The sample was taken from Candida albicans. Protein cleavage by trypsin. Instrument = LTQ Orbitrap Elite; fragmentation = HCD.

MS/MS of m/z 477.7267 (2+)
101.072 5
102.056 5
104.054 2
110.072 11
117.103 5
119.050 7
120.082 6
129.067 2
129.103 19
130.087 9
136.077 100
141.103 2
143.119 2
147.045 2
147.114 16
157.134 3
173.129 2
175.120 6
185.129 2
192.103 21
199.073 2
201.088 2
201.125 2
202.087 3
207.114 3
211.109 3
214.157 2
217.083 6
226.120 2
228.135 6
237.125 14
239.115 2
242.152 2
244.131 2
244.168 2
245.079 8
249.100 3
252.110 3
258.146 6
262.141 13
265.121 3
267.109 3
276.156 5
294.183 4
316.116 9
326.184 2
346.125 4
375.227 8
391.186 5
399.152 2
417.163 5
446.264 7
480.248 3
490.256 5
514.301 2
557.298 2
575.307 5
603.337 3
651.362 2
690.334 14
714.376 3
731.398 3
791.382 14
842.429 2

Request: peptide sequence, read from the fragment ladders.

Precursor (2+) at m/z 477.7267: neutral mass 953.439 Da.

In the y series, reading runs from the C-terminus and begins at water plus a proton (19.018):
y1 147.114: +128.096 = K
y2 262.141: +115.027 = D
y3 375.227: +113.086 = L/I
y4 446.264: +71.037 = A
y5 575.307: +129.043 = E
y6 690.334: +115.027 = D
y7 791.382: +101.048 = T
How far from the last y ion to MH+? 163.06 = Y

The matched sequence, YTDEALDK, has a theoretical mass of 953.434 Da. The mass differences alone cannot distinguish L from I.

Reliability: confident
Annotated peaks: 102.056 = imm. E; 129.103 = y1-H2O; 130.087 = y1-NH3; 136.077 = imm. Y; 147.114 = y1; 157.134 = int. AL-CO; 185.129 = int. AL; 199.073 = int. TD-H2O; 201.088 = int. EA; 217.083 = int. TD; 237.125 = a2; 244.131 = y2-H2O; 245.079 = int. DE; 262.141 = y2; 265.121 = b2; 316.116 = int. DEA; 346.125 = int. TDE; 375.227 = y3; 417.163 = int. TDEA; 446.264 = y4; 557.298 = y5-H2O; 575.307 = y5; 690.334 = y6; 791.382 = y7